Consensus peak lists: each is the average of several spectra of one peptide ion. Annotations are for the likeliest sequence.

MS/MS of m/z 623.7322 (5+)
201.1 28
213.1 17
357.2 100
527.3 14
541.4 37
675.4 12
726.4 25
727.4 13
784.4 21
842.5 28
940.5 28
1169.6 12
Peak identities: 357.2 y3 +PLK | 541.4 y5 +LA | 784.4 y7 +NE | 940.5 y9 +VG | 1169.6 y11 +TQ | 726.4 b7 | 727.4 b7 iso1
Rank 1: AKLDANLKDFEAQLASTETQVGNELAPLK
Est. probability: 60%

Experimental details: The sample was taken from Escherichia coli. Acquired with HCD fragmentation. Low-resolution MS/MS; allow 0.5 m/z on fragment masses.